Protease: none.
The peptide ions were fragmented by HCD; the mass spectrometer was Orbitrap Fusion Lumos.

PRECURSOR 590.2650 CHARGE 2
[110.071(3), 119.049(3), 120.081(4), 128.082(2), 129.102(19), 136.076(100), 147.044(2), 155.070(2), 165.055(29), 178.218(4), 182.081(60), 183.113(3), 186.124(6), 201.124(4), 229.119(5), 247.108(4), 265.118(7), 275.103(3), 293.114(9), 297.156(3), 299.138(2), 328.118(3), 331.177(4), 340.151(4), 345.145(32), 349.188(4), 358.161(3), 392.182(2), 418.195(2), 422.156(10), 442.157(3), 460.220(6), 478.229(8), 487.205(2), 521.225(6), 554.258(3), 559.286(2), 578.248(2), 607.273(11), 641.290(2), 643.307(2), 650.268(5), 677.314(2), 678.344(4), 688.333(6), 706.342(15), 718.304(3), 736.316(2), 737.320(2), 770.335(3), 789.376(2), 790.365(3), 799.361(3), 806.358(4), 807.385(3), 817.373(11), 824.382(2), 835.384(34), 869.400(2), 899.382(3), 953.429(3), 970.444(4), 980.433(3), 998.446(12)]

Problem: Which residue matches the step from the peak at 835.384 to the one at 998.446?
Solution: The residue matching the gap of 163.062 is tyrosine (Y), residue mass 163.063.

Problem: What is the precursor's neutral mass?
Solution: 1178.515 Da [(m/z − 1.00728) × 2].

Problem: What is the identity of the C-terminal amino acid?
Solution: Tyrosine, Y.

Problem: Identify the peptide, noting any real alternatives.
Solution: GKYEEVEYY
How sure: confident

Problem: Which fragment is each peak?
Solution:
182.08 y1
345.15 y2
186.12 b2
349.19 b3
478.23 b4
607.27 b5
706.34 b6
835.38 b7
418.20 b7^2+
998.45 b8
331.18 b3-H2O
460.22 b4-H2O
688.33 b6-H2O
817.37 b7-H2O
980.43 b8-H2O
678.34 a6
807.39 a7
201.12 internal EV-CO
229.12 internal EV
265.12 internal YE-CO
275.10 internal YE-H2O
293.11 internal YE
340.15 internal EEV-H2O
358.16 internal EEV
392.18 internal VEY
422.16 internal YEE
487.21 internal EEVE
521.23 internal YEEV
136.08 imm. Y

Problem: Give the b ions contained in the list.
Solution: b2, b3, b4, b5, b6, b7 and b8.